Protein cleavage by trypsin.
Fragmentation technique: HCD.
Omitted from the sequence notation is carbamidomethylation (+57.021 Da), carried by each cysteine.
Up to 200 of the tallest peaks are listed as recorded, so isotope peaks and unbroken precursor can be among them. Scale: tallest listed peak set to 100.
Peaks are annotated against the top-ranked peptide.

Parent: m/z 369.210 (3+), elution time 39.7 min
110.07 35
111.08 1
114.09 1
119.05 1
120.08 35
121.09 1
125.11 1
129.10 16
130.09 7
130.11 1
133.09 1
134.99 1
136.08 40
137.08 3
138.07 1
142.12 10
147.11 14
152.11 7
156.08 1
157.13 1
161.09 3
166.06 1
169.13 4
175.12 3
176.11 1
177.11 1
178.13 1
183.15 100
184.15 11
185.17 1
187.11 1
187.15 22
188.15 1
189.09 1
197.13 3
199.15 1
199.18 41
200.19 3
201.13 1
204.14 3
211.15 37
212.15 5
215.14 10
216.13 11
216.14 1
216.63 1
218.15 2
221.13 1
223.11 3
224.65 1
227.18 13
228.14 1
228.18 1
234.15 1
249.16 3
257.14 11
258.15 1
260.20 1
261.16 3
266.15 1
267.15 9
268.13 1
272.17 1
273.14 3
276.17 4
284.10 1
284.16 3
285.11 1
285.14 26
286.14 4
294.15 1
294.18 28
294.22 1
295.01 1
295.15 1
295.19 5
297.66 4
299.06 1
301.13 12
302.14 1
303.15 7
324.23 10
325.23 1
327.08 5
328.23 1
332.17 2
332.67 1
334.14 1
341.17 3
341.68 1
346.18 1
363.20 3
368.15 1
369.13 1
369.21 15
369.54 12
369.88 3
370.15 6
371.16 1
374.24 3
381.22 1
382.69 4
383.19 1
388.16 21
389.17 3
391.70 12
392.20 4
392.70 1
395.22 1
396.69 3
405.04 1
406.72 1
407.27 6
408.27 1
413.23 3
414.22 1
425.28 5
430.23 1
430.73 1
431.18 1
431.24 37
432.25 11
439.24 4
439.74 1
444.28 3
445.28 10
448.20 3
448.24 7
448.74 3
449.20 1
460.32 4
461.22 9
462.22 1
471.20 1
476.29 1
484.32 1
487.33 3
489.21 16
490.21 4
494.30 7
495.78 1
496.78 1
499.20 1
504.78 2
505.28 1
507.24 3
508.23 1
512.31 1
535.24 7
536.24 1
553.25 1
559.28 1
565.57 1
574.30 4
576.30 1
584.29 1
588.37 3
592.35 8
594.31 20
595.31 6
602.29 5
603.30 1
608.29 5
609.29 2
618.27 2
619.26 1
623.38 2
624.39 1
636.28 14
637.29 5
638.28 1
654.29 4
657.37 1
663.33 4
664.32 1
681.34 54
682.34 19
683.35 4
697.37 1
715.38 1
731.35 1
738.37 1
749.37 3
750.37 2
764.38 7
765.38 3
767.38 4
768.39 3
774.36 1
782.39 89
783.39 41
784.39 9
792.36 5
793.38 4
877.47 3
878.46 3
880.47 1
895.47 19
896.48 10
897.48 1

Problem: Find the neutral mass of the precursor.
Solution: Mass (neutral) 1104.608 Da, computed as (m/z − 1.00728) × 3.

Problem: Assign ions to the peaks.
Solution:
147.11	y1
294.18	y2
431.24	y3
216.13	y3 2+
594.31	y4
297.66	y4 2+
681.34	y5
341.17	y5 2+
782.39	y6
391.70	y6 2+
895.47	y7
448.24	y7 2+
504.78	y8 2+
211.15	b2
324.23	b3
425.28	b4
512.31	b5
406.72	b7 2+
129.10	y1-H2O
130.09	y1-NH3
276.17	y2-H2O
413.23	y3-H2O
576.30	y4-H2O
663.33	y5-H2O
332.17	y5-H2O 2+
764.38	y6-H2O
382.69	y6-H2O 2+
877.47	y7-H2O
878.46	y7-NH3
439.24	y7-H2O 2+
495.78	y8-H2O 2+
407.27	b4-H2O
494.30	b5-H2O
657.37	b6-H2O
183.15	a2
363.20	prec-H2O 3+
369.21	prec 3+
161.09	internal TS-CO
187.15	internal LT-CO
189.09	internal TS
197.13	internal LT-H2O
199.18	internal IL-CO
215.14	internal LT
227.18	internal IL
257.14	internal HF-CO
273.14	internal YH-CO
285.14	internal HF
301.13	internal YH
328.23	internal ILT
370.15	internal SYH-H2O
388.16	internal SYH
489.21	internal TSYH
535.24	internal SYHF
110.07	immonium H
120.08	immonium F
136.08	immonium Y
111.08	immonium H isotope
121.09	immonium F isotope
130.11	y1-H2O isotope
137.08	immonium Y isotope
184.15	a2 isotope
188.15	internal LT-CO isotope
200.19	internal IL-CO isotope
212.15	b2 isotope
216.14	internal LT isotope
216.63	y3 2+ isotope
228.18	internal IL isotope
258.15	internal HF-CO isotope
286.14	internal HF isotope
302.14	internal YH isotope
325.23	b3 isotope
332.67	y5-H2O 2+ isotope
341.68	y5 2+ isotope
369.54	prec 3+ isotope
369.88	prec 3+ 2nd isotope
371.16	internal SYH-H2O isotope
383.19	y6-H2O 2+ isotope
389.17	internal SYH isotope
392.20	y6 2+ isotope
392.70	y6 2+ 2nd isotope
408.27	b4-H2O isotope
432.25	y3 isotope
439.74	y7-H2O 2+ isotope
448.74	y7 2+ isotope
490.21	internal TSYH isotope
505.28	y8 2+ isotope
536.24	internal SYHF isotope
595.31	y4 isotope
682.34	y5 isotope
683.35	y5 2nd isotope
765.38	y6-H2O isotope
783.39	y6 isotope
784.39	y6 2nd isotope
896.48	y7 isotope
897.48	y7 2nd isotope

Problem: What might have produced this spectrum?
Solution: PILTSYHFK
Certainty: 0.99

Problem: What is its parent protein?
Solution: Inositol 1,4,5-trisphosphate receptor-interacting protein-like 1 (ITPRIPL1, Q6GPH6), residues 442 to 450.